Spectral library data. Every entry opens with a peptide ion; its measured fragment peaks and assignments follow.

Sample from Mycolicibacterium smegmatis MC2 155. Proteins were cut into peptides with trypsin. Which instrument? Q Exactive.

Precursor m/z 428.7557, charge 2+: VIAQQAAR
60.057(7)
70.066(26)
72.078(2)
72.082(38) V immonium
82.470(2)
84.045(7) Q-NH3 immonium
84.081(4)
85.011(3)
86.097(64) L/I immonium
87.027(4)
88.051(5)
88.076(2)
89.072(3)
98.985(16)
101.072(8) Q immonium
102.055(2)
106.087(2)
110.072(2)
112.087(3) R-NH3 immonium
115.088(2)
116.071(2)
116.082(2)
118.087(3)
128.082(3)
129.066(2)
129.103(5)
130.086(2)
132.978(2)
136.076(2)
143.118(3)
144.066(1)
147.077(21)
155.082(2)
157.133(9) int(IA-CO)
158.092(4) y1-NH3
175.119(20) y1
183.077(3)
185.129(5) int(IA)
185.165(43) a2
192.123(4)
197.128(2)
200.103(5) int(AQ)
208.953(4)
210.133(3)
213.160(11) b2
226.118(2)
227.103(6)
229.130(3) y2-NH3
244.129(100)
246.156(2) y2
268.138(2)
288.202(5)
317.193(3) y3
328.160(2) int(AQQ)
346.672(2)
359.029(3)
374.213(2)
382.175(2)
411.198(5)
445.254(6) y4
473.283(2)
573.306(5) y5
644.247(2)
644.348(24) y6
Certainty: confident, 99%

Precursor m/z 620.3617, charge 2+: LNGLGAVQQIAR
86.097(100) L/I immonium
87.045(24)
89.061(47)
101.072(7) Q immonium
102.056(9)
103.039(8)
104.054(5)
112.088(6) R-NH3 immonium
116.071(5)
120.081(22)
129.102(16)
130.087(5)
131.071(5)
133.086(34)
136.076(11)
143.118(13)
147.113(8)
157.134(13)
158.092(9) y1-NH3
169.098(5)
169.134(7)
171.113(15)
172.072(11)
175.119(39) y1
177.102(8)
177.114(6)
183.113(11)
185.129(7)
185.165(5)
197.129(13)
211.108(8) b2-NH3
215.139(9)
228.134(26) b2
240.134(7)
242.150(14) int(LGA)
246.157(9) y2
250.217(5)
262.140(5)
267.146(7) b3-H2O
281.100(6)
285.156(32) b3
289.264(18)
300.157(8)
303.178(8)
307.275(16)
353.218(12)
354.275(66)
356.193(6) int(VQQ)
359.194(19)
363.099(7)
374.216(9)
451.232(5)
485.248(7)
487.301(7) y4
582.271(6)
612.383(17)
615.359(21) y5
618.284(8)
714.425(18) y6
785.463(10) y7
842.485(62) y8
844.472(8)
955.578(6) y9
1012.594(15) y10
Certainty: confident, 99%

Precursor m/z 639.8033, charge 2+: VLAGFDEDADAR
101.072(2)
102.056(6) E immonium
120.081(8) F immonium
127.087(4)
129.066(2)
129.103(8)
130.087(3)
136.076(15)
147.113(4)
155.081(5)
157.133(2)
158.093(2) y1-NH3
175.120(5) y1
178.054(2)
185.165(100) a2
186.124(2)
187.072(2)
197.128(6)
199.108(4)
204.135(7)
213.160(63) b2
215.139(17)
227.102(9)
243.134(15)
244.134(2)
246.156(18) y2
249.160(3)
256.129(2)
284.124(7)
291.166(11)
296.125(4)
302.651(3)
314.135(5)
325.151(2)
342.203(29)
353.146(2)
356.218(2)
360.188(3)
371.156(3)
378.199(17)
388.187(2)
413.241(4)
419.191(2)
432.221(3) y4
440.175(2)
447.187(3)
455.286(3)
489.231(2)
507.242(2)
547.245(3) y5
586.280(3)
604.295(20)
643.305(5)
661.315(40)
676.294(4) y6
791.318(5) y7
806.370(2)
824.379(38)
937.464(13)
938.443(4)
995.412(6) y9
996.399(2)
1048.491(5)
1066.490(20)
Certainty: confident, 99%